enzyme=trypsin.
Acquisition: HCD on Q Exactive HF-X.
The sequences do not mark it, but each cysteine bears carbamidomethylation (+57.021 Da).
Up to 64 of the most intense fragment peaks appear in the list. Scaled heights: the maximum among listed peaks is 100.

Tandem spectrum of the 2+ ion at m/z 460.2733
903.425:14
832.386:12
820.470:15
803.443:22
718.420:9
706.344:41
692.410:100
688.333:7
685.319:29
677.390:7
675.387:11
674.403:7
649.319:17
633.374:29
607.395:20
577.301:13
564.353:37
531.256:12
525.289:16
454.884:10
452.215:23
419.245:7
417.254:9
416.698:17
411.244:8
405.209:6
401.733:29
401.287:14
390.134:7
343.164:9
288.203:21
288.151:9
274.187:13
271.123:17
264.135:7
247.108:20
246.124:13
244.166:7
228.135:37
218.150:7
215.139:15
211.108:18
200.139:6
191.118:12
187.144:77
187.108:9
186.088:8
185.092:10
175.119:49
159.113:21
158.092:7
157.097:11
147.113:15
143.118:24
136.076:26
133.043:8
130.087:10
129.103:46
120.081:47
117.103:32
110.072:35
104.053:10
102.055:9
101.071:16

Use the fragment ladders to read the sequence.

The precursor's neutral mass is 918.532 Da, given m/z 460.2733 and charge 2+.

In the y series, reading runs from the C-terminus and begins at water plus a proton (19.018):
y1 175.119: +156.101 = R
y2 288.203: +113.084 = L/I
y3 401.287: +113.084 = L/I
y4 564.353: +163.066 = Y
y5 692.410: +128.057 = Q
y6 820.470: +128.060 = Q
Final y -> MH+: 99.07 = V

Peptide matched to the spectrum: VQQYIIR, computed mass 918.529 Da. The mass differences alone cannot distinguish L from I.

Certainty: 99%
Assigned peaks:
101.071 → imm. Q
136.076 → imm. Y
158.092 → y1-NH3
175.119 → y1
200.139 → a2
211.108 → b2-NH3
228.135 → b2
288.203 → y2
401.287 → y3
564.353 → y4
675.387 → y5-NH3
692.410 → y5
803.443 → y6-NH3
820.470 → y6
Further peaks fit a co-eluting peptide: QYSVAFCNHVR, charge 3, m/z 460.89; its peaks: y2 274.187, y3 411.244, y4 525.289, y5 685.319, y6 832.386, y7 903.425